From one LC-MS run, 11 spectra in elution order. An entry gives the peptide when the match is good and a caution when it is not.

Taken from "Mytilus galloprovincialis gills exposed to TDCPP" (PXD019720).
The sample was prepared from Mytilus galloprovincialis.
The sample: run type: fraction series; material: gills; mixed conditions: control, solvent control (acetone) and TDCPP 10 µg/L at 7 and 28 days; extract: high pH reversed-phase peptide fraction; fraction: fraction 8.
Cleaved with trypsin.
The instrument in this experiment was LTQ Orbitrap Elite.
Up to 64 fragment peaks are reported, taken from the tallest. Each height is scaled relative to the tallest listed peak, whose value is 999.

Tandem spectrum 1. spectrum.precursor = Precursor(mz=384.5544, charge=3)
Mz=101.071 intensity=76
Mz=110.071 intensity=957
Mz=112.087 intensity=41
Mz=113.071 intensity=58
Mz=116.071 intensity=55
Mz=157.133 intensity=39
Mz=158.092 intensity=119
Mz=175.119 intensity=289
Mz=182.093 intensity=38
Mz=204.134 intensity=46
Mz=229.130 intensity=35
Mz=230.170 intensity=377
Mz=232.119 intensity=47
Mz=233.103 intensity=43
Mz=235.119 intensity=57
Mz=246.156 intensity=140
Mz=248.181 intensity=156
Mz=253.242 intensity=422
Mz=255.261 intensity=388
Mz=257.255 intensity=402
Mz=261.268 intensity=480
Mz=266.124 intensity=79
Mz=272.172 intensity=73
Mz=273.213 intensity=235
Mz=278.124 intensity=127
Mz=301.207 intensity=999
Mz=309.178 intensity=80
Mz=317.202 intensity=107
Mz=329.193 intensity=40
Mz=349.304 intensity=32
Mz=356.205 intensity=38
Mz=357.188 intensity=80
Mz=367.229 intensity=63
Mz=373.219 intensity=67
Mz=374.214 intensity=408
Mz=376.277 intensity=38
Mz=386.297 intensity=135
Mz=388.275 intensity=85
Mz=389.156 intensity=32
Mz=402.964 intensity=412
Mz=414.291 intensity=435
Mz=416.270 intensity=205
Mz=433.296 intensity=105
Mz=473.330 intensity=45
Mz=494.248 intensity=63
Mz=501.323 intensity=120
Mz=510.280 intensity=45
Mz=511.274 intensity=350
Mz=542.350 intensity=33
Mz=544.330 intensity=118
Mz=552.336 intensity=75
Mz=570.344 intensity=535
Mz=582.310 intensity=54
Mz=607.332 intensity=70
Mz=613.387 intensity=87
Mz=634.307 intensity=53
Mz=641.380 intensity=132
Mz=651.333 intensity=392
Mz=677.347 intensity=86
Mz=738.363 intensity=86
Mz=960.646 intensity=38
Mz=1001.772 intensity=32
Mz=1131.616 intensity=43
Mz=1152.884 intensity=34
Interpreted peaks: 175.119 is y1+ +R; 246.156 is y2+ +A; 374.214 is y3+ +Q; 511.274 is y4+ +H; 582.310 is y5+ +A; 651.333 is y6+ +S[Dehydrated]; 738.363 is y7+ +S; 301.207 is b1+ +[TMT6plex]-A; 414.291 is b2+ +L; 501.323 is b3+ +S; 570.344 is b4+ +S[Dehydrated]; 641.380 is b5+ +A; 158.092 is y1-NH3+; 229.130 is y2-NH3+; 356.205 is y3-H2O+; 357.188 is y3-NH3+; 494.248 is y4-NH3+; 634.307 is y6-NH3+; 552.336 is b4-H2O+; 273.213 is a1+; 386.297 is a2+; 473.330 is a3+; 542.350 is a4+; 613.387 is a5+; 266.124 is int(HQ); 278.124 is int(S[Dehydrated]AH); 101.071 is imm(Q); 110.071 is imm(H); 112.087 is imm(R-NH3); 230.170 is tag ion
Plausible peptides:
1. [TMT6plex]-ALSS[Dehydrated]AHQAR (0.90)
Theoretical neutral mass: 1150.6410 Da
Observed mass: 1150.641 Da

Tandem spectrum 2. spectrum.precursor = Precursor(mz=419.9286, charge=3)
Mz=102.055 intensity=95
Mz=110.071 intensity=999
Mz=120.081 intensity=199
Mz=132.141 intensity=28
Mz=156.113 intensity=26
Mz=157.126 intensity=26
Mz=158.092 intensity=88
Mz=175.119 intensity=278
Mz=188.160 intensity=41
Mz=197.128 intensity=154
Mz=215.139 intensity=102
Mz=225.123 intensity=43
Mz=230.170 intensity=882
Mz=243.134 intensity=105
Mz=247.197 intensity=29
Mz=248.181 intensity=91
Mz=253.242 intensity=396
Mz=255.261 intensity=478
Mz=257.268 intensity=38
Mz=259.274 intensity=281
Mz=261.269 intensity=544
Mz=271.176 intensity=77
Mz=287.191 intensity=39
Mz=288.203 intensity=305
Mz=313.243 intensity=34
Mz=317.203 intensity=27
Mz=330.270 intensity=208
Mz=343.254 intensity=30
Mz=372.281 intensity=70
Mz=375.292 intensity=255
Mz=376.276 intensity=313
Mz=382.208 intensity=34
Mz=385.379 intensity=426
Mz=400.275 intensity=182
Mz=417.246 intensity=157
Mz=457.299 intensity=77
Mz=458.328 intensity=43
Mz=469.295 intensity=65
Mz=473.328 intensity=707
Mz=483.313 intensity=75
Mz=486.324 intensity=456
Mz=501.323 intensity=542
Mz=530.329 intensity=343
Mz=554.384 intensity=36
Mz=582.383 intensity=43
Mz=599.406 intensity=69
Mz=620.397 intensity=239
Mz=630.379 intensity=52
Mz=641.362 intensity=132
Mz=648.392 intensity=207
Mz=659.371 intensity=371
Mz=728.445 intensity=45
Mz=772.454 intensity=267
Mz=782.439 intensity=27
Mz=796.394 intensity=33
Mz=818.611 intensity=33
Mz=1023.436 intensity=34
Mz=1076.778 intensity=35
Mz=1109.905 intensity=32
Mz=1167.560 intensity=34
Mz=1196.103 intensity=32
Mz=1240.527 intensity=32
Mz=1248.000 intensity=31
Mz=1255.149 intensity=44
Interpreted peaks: 175.119 is y1+ +R; 288.203 is y2+ +I; 417.246 is y3+ +E; 530.329 is y4+ +I; 659.371 is y5+ +E; 772.454 is y6+ +L; 486.324 is b2+ +K[TMT6plex]Q; 599.406 is b3+ +L; 728.445 is b4+ +E; 158.092 is y1-NH3+; 271.176 is y2-NH3+; 641.362 is y5-H2O+; 469.295 is b2-NH3+; 582.383 is b3-NH3+; 330.270 is a1+; 458.328 is a2+; 102.055 is imm(E); 230.170 is tag ion
Plausible peptides:
1. K[TMT6plex]QLEIEIR (0.95)
Theoretical neutral mass: 1256.7655 Da
Observed mass: 1256.764 Da

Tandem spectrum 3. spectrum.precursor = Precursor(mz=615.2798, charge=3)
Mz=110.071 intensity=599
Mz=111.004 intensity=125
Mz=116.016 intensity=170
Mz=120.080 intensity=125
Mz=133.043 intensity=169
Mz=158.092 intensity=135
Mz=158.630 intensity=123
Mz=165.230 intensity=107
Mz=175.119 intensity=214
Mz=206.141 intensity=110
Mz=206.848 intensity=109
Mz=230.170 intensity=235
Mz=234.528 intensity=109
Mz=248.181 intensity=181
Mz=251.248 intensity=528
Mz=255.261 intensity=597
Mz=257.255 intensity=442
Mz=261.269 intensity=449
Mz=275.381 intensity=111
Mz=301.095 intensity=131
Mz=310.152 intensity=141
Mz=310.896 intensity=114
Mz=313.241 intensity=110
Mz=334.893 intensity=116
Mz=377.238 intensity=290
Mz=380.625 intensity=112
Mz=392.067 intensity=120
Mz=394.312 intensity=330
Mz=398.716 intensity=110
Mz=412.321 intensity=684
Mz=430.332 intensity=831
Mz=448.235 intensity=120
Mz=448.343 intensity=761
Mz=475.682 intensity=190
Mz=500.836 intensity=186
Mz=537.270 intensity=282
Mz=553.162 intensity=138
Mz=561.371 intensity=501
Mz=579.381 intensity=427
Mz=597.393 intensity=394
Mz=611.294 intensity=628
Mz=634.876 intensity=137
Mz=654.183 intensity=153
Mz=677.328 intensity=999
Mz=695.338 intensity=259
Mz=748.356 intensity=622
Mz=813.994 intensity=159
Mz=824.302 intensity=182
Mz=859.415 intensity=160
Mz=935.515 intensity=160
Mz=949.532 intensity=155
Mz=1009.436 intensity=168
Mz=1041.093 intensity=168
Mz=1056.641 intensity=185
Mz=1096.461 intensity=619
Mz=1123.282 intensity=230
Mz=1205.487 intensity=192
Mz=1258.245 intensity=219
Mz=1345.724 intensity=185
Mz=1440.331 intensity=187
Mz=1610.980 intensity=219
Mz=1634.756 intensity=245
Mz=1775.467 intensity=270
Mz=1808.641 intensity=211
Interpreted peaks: 175.119 is y1+ +R; 448.235 is y3+ +LC[Carbamidomethyl]; 611.294 is y4+ +Y; 748.356 is y5+ +H; 1009.436 is y7+ +C[Carbamidomethyl]T; 377.238 is b1+ +[TMT6plex]-F; 537.270 is b2+ +C[Carbamidomethyl]; 695.338 is b4+ +GT; 158.092 is y1-NH3+; 677.328 is b4-H2O+; 301.095 is int(AS[Dehydrated]C[Carbamidomethyl]); 110.071 is imm(H); 120.080 is imm(F); 133.043 is imm(C(cam)); 230.170 is tag ion
Plausible peptides:
1. [TMT6plex]-FC[Carbamidomethyl]GTAS[Dehydrated]C[Carbamidomethyl]THYLC[Carbamidomethyl]R (0.45)
2. [TMT6plex]-FC[Carbamidomethyl]GT[Dehydrated]ASC[Carbamidomethyl]THYLC[Carbamidomethyl]R (0.30)
3. something unlisted (0.25)
Positional isomers that this scan does not fully resolve.
Observed mass: 1842.818 Da

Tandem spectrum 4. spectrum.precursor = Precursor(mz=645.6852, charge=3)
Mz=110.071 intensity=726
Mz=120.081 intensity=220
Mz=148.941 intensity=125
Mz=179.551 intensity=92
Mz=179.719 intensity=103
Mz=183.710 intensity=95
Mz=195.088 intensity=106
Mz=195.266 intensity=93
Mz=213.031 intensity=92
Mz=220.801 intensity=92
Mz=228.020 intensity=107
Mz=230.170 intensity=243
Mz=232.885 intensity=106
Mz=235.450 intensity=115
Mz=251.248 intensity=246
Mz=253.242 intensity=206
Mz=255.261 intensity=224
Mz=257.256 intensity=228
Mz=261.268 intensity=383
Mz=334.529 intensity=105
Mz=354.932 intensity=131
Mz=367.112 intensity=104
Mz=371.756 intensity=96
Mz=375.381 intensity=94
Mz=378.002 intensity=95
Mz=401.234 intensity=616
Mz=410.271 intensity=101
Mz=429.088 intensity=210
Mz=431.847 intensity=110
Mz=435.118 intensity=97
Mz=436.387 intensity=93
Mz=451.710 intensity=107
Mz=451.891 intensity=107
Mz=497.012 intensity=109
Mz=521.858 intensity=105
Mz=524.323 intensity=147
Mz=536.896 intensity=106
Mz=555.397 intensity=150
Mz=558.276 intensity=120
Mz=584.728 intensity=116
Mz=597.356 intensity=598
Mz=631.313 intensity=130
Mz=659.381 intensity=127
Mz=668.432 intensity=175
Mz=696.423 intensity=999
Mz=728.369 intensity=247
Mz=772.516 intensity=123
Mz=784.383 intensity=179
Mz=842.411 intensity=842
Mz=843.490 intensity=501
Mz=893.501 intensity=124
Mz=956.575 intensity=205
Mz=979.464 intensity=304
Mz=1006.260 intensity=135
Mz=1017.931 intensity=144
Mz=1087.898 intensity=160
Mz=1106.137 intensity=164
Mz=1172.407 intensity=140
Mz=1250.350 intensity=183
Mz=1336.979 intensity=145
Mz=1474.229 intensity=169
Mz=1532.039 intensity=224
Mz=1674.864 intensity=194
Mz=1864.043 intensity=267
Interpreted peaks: 631.313 is y7+; 728.369 is y8+ +P; 842.411 is y10+ +GG; 979.464 is y11+ +H; 401.234 is b2+ +[TMT6plex]-GN; 597.356 is b4+ +PV; 696.423 is b5+ +V; 843.490 is b6+ +F; 956.575 is b7+ +I; 668.432 is a5+; 195.088 is int(HG); 110.071 is imm(H); 120.081 is imm(F); 230.170 is tag ion
Plausible peptides:
1. [TMT6plex]-GNPVVFIHGGPGGGTSPR (0.90)
Theoretical neutral mass: 1934.0325 Da
Observed mass: 1934.034 Da

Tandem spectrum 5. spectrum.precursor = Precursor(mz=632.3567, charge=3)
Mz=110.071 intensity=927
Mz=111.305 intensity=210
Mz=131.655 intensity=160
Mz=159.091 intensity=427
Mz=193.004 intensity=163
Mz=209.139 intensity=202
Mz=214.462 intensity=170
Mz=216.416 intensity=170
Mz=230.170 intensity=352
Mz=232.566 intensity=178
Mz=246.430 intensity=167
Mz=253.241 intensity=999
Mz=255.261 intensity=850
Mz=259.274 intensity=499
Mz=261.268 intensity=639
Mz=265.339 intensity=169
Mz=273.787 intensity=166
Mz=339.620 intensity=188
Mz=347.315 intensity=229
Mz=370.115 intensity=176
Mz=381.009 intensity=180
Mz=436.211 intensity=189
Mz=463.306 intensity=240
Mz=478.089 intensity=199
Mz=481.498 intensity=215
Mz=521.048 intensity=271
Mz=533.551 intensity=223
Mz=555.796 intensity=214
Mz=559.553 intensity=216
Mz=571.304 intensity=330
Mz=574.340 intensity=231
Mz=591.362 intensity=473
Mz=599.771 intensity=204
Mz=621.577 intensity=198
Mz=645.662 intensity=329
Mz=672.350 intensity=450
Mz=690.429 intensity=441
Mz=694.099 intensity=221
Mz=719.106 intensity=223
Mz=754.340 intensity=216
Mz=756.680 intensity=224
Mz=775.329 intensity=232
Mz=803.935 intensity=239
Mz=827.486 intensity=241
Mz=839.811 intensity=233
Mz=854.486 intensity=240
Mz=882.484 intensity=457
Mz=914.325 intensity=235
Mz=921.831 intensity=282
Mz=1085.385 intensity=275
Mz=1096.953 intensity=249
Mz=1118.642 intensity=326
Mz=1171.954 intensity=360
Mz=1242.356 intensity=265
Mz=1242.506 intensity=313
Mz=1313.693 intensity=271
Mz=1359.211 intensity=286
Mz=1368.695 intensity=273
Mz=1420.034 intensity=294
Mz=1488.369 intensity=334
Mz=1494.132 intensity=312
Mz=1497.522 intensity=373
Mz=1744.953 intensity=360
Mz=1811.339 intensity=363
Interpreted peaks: 463.306 is y2+ +SK[TMT6plex]; 591.362 is y3+ +Q; 690.429 is y4+ +V; 827.486 is y5+ +H; 571.304 is b5+; 672.350 is b6+ +T; 882.484 is b8+ +PL; 574.340 is y3-NH3+; 854.486 is a8+; 110.071 is imm(H); 159.091 is imm(W); 230.170 is tag ion
Plausible peptides:
1. [TMT6plex]-GTGGS[Dehydrated]TPLWHVQSK[TMT6plex] (0.55)
2. [TMT6plex]-GT[Dehydrated]GGSTPLWHVQSK[TMT6plex] (0.25)
3. [TMT6plex]-GTGGST[Dehydrated]PLWHVQSK[TMT6plex] (0.10)
Positional isomers that this scan does not fully resolve.
Observed mass: 1894.048 Da

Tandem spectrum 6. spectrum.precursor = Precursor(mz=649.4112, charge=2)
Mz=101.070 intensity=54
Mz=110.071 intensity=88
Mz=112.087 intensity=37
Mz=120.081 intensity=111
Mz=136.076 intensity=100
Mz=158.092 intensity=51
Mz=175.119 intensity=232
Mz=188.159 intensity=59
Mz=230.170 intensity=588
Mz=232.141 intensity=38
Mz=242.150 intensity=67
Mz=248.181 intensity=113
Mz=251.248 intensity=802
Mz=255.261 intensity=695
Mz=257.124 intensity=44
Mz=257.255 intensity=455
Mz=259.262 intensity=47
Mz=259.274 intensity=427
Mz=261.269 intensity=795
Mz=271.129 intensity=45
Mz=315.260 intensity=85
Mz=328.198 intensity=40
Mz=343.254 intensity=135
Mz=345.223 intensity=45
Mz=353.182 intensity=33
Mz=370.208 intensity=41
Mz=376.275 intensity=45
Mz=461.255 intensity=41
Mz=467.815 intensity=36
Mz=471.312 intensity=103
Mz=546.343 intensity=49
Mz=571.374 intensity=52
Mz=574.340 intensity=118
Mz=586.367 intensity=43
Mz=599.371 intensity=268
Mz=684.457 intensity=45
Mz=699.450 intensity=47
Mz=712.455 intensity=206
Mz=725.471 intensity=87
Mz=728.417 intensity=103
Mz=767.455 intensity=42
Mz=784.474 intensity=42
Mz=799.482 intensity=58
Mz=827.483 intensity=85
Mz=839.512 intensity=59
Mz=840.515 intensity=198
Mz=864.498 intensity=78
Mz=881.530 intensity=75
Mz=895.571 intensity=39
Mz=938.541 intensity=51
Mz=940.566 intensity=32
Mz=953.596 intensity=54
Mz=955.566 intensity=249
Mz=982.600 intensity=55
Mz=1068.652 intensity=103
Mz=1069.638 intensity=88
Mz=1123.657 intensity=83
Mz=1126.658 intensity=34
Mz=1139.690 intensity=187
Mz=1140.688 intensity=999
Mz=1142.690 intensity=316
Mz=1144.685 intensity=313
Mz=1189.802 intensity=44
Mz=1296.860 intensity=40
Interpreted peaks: 175.119 is y1+ +R; 232.141 is y2+ +G; 345.223 is y3+ +I; 586.367 is y6+ +AGL; 712.455 is b5+; 840.515 is b7+ +AG; 953.596 is b8+ +L; 158.092 is y1-NH3+; 328.198 is y3-NH3+; 684.457 is a5+; 112.087 is imm(R-NH3); 230.170 is tag ion
Plausible peptides:
1. SK[TMT6plex]GLPAGLIGR (0.50)
2. SK[TMT6plex]GPLAGLIGR (0.20)
3. something unlisted (0.30)
Two adjacent residues could be the other way round.
Observed mass: 1296.808 Da

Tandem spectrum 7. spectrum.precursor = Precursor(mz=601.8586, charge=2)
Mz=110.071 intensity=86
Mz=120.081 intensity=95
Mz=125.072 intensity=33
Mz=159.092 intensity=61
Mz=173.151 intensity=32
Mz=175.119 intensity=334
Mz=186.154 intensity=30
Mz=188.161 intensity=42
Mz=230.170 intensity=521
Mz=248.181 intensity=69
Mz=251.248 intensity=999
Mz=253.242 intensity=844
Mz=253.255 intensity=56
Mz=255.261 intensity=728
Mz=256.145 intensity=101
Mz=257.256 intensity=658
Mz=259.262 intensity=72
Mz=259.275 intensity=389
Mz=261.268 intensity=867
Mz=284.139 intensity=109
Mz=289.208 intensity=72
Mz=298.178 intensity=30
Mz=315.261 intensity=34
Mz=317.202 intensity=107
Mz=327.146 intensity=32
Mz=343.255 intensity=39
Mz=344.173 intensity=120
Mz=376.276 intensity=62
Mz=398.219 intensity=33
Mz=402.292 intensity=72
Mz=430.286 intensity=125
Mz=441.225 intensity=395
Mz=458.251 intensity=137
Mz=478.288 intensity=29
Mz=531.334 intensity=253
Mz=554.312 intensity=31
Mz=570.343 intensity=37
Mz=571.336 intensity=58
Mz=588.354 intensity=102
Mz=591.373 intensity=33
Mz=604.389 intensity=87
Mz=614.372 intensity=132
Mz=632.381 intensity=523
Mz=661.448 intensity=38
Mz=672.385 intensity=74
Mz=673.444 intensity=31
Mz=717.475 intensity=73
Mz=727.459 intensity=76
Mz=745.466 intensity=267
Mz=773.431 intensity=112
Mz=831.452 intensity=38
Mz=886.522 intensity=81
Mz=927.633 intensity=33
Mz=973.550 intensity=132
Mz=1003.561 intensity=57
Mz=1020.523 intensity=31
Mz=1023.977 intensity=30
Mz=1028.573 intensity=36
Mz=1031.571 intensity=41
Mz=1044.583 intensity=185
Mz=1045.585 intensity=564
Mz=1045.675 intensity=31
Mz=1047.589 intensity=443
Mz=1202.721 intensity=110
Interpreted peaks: 175.119 is y1+ +R; 458.251 is y3+ +PW; 571.336 is y4+ +L; 672.385 is y5+ +T; 773.431 is y6+ +T; 886.522 is y7+ +L; 317.202 is b1+ +[TMT6plex]-S; 430.286 is b2+ +L; 531.334 is b3+ +T; 632.381 is b4+ +T; 745.466 is b5+ +L; 344.173 is y2-NH3+; 441.225 is y3-NH3+; 554.312 is y4-NH3+; 614.372 is b4-H2O+; 727.459 is b5-H2O+; 289.208 is a1+; 402.292 is a2+; 604.389 is a4+; 717.475 is a5+; 159.092 is imm(W); 230.170 is tag ion
Plausible peptides:
1. [TMT6plex]-SLTTLPWR (0.99)
Theoretical neutral mass: 1201.7022 Da
Observed mass: 1201.703 Da

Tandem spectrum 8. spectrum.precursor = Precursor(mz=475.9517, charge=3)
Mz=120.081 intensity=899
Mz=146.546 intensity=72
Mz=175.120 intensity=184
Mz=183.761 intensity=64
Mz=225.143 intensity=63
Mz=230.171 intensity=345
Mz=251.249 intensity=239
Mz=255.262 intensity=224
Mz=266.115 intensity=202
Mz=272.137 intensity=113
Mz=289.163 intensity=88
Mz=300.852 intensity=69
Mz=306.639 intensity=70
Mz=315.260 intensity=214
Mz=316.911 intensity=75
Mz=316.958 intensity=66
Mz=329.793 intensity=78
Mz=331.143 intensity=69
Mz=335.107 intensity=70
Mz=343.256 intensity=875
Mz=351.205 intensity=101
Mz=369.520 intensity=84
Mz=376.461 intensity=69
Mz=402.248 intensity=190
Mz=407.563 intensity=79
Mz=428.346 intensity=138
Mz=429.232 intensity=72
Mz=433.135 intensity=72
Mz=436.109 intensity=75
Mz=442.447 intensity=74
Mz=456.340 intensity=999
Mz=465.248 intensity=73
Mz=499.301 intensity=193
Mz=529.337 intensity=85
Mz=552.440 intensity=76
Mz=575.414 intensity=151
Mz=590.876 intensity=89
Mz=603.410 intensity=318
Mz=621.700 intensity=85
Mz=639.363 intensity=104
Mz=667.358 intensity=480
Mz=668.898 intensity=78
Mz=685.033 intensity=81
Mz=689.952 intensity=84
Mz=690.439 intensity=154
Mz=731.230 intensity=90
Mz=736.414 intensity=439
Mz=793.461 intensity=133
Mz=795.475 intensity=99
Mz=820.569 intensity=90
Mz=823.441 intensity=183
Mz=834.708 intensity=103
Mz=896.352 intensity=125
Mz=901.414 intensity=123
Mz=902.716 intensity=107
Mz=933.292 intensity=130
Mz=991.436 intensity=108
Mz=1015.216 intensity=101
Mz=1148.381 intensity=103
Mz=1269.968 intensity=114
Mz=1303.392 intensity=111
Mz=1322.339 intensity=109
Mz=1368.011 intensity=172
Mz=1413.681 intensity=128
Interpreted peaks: 175.120 is y1+ +R; 289.163 is y2+ +N; 402.248 is y3+ +L; 499.301 is y4+ +P; 639.363 is y6+ +T[Dehydrated]G; 736.414 is y7+ +P; 823.441 is y8+ +S; 343.256 is b1+ +[TMT6plex]-L; 456.340 is b2+ +I; 603.410 is b3+ +F; 690.439 is b4+ +S; 272.137 is y2-NH3+; 315.260 is a1+; 428.346 is a2+; 575.414 is a3+; 351.205 is int(T[Dehydrated]GPL); 120.081 is imm(F); 230.171 is tag ion
Plausible peptides:
1. [TMT6plex]-LIFSPT[Dehydrated]GPLNR (0.85)
2. something unlisted (0.15)
Theoretical neutral mass: 1424.8343 Da
Observed mass: 1424.833 Da

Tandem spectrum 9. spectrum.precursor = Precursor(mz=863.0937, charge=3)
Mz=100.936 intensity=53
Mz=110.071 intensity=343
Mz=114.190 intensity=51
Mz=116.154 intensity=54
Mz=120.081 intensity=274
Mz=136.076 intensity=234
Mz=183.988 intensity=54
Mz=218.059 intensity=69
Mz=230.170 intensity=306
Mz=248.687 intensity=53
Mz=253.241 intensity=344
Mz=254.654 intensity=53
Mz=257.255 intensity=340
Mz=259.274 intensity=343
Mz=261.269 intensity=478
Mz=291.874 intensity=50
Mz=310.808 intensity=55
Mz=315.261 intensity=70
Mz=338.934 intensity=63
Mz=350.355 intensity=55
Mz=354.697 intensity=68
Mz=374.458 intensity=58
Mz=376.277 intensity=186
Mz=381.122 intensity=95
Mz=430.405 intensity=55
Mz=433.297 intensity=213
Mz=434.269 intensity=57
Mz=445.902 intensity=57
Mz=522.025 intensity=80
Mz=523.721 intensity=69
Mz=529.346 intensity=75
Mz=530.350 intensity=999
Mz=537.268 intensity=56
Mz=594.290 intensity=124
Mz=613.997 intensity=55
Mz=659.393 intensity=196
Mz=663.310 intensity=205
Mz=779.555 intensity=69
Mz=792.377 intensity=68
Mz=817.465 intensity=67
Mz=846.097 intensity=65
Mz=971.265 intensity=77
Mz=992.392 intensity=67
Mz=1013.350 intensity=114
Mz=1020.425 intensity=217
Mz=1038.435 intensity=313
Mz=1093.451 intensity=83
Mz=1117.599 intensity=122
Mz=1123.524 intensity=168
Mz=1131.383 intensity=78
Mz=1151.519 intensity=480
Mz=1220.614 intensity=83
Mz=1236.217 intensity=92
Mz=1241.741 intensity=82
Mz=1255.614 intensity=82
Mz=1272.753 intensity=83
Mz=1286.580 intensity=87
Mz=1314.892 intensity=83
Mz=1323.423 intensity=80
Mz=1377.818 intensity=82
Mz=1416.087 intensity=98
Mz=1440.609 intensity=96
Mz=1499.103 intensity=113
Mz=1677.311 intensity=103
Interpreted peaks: 376.277 is y1+ +K[TMT6plex]; 433.297 is y2+ +G; 530.350 is y3+ +P; 537.268 is b2+ +[TMT6plex]-FC[Carbamidomethyl]; 594.290 is b3+ +G; 663.310 is b4+ +S[Dehydrated]; 1038.435 is b8+; 1151.519 is b9+ +L; 1020.425 is b8-H2O+; 1123.524 is a9+; 381.122 is int(YGC[Carbamidomethyl]); 110.071 is imm(H); 120.081 is imm(F); 136.076 is imm(Y); 230.170 is tag ion
Plausible peptides:
1. [TMT6plex]-FC[Carbamidomethyl]GS[Dehydrated]AGC[Carbamidomethyl]SLYGC[Carbamidomethyl]YLLHPGK[TMT6plex] (0.30)
2. [TMT6plex]-FC[Carbamidomethyl]GSAGC[Carbamidomethyl]S[Dehydrated]LYGC[Carbamidomethyl]YLLHPGK[TMT6plex] (0.10)
3. something unlisted (0.60)
Positional isomers that this scan does not fully resolve.
Observed mass: 2586.259 Da

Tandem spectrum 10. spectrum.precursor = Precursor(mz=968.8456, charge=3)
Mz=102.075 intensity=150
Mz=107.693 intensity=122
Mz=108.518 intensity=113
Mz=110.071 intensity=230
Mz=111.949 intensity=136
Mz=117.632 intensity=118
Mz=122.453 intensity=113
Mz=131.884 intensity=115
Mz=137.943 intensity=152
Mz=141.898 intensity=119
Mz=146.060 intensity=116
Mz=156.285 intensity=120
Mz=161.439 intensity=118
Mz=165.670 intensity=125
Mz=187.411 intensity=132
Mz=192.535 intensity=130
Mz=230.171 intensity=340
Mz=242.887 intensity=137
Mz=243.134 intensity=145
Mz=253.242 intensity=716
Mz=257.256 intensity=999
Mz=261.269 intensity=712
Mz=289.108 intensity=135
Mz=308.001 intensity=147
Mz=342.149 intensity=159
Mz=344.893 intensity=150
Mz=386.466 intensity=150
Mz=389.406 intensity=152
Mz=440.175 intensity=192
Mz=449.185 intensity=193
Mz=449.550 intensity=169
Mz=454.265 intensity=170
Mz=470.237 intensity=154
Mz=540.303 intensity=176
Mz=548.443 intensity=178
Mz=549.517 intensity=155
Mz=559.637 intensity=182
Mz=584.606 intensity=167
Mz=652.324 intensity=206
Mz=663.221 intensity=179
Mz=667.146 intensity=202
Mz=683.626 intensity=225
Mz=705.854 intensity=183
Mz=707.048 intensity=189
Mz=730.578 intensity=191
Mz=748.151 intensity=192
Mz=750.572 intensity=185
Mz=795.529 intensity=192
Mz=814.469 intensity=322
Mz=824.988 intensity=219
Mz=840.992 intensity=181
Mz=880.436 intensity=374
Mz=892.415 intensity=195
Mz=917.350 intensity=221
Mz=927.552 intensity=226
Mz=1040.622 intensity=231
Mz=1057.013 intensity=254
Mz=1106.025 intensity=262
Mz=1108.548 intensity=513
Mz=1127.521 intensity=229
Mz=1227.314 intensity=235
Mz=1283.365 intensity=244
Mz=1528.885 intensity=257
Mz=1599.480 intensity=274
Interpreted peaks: 814.469 is y5+; 927.552 is y6+ +I; 1040.622 is y7+ +I; 540.303 is b2+ +[TMT6plex]-YF; 880.436 is b5+ +PEN; 1108.548 is b7+ +ID; 110.071 is imm(H); 230.171 is tag ion
Plausible peptides:
1. [TMT6plex]-YFPENIDPFLC[Carbamidomethyl]THIIYAFGK[TMT6plex] with an M+1 precursor (0.80)
2. something unlisted (0.20)
Observed mass: 2903.515 Da (M+1 peak)

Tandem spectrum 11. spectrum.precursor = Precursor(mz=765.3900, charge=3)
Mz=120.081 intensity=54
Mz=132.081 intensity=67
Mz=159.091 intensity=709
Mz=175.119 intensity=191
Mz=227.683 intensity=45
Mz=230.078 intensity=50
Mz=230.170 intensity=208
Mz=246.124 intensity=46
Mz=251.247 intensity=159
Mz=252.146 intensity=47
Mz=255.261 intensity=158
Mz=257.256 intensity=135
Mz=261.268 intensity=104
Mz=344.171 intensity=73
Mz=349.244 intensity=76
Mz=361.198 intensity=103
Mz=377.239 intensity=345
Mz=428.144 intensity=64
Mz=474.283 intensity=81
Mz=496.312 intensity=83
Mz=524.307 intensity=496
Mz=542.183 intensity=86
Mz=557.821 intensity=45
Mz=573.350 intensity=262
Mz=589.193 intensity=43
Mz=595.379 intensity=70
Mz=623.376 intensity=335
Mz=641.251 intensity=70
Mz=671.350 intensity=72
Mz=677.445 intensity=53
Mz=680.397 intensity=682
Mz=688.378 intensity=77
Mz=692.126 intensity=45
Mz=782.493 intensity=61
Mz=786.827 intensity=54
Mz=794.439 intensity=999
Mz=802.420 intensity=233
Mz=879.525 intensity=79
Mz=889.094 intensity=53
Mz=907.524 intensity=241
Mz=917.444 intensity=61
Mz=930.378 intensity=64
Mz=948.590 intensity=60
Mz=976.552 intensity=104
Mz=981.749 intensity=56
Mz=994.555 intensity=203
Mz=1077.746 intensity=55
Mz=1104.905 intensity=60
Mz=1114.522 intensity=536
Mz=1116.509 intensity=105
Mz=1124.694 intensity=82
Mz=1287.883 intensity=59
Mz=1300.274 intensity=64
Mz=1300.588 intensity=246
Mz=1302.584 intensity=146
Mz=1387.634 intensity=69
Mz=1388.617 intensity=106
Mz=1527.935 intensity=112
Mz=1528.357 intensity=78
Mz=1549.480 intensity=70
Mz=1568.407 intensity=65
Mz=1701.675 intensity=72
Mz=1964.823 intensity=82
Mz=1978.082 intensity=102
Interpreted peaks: 175.119 is y1+ +R; 361.198 is y2+ +W; 474.283 is y3+ +L; 573.350 is y4+ +V; 688.378 is y5+ +D; 802.420 is y6+ +N; 917.444 is y7+ +D; 1114.522 is y9+ +NT[Dehydrated]; 1387.634 is y11+ +SW; 377.239 is b1+ +[TMT6plex]-F; 524.307 is b2+ +F; 623.376 is b3+ +V; 680.397 is b4+ +G; 794.439 is b5+ +N; 907.524 is b6+ +L; 994.555 is b7+ +S; 344.171 is y2-NH3+; 671.350 is y5-NH3+; 976.552 is b7-H2O+; 349.244 is a1+; 496.312 is a2+; 595.379 is a3+; 879.525 is a6+; 230.078 is int(DN); 428.144 is int(T[Dehydrated]DND); 120.081 is imm(F); 159.091 is imm(W); 230.170 is tag ion
Plausible peptides:
1. [TMT6plex]-FFVGNLSWNT[Dehydrated]DNDVLWR (0.85)
2. something unlisted (0.15)
Theoretical neutral mass: 2293.1483 Da
Observed mass: 2293.148 Da